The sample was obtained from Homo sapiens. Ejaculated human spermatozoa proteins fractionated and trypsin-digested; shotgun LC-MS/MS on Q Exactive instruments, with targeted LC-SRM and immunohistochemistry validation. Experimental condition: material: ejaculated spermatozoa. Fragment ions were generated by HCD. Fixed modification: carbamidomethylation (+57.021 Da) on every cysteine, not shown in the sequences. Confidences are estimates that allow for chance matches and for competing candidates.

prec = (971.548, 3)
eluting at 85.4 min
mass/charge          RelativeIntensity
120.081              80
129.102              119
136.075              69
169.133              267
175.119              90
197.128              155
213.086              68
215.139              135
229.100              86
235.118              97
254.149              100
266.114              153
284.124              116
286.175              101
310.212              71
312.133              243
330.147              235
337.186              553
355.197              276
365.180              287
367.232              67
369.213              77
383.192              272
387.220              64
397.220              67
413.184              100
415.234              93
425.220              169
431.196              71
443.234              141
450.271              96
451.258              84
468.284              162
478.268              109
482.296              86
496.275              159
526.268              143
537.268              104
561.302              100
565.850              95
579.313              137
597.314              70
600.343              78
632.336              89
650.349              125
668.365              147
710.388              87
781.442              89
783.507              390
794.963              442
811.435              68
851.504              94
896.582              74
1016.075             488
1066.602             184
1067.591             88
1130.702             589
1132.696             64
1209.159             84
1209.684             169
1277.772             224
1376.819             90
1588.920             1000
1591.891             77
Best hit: EGPVITALTPMTIPDVFPHLPLIAITR
Confidence: near certain, 99%
Modifications: none
Calculated monoisotopic mass: 2911.6245 Da
Matched intensity: 72%
Source protein: Lon protease homolog, mitochondrial (LONP1, P36776)
Observed mass: 2911.622 Da
Interpreted peaks:
175.119 → y1 +R
783.507 → y7
896.582 → y8 +L
1130.702 → y10 +PH
565.850 → y10^2+
1277.772 → y11 +F
1588.920 → y14 +PDV
794.963 → y14^2+
851.504 → y15^2+ +I
1016.075 → y18^2+ +PMT
1066.602 → y19^2+ +T
284.124 → b3 +EGP
383.192 → b4 +V
496.275 → b5 +I
668.365 → b7 +TA
781.442 → b8 +L
266.114 → b3-H2O
365.180 → b4-H2O
478.268 → b5-H2O
579.313 → b6-H2O
650.349 → b7-H2O
355.197 → a4
468.284 → a5
169.133 → internal-PV-CO
197.128 → internal-PV
213.086 → internal-PD
215.139 → internal-IT
229.100 → internal-PM
235.118 → internal-PH
254.149 → internal-GPV
286.175 → internal-ITA
310.212 → internal-PVI
330.147 → internal-TPM
367.232 → internal-GPVI
387.220 → internal-TALT
431.196 → internal-TPMT
443.234 → internal-LTPM
482.296 → internal-PVITA
120.081 → imm F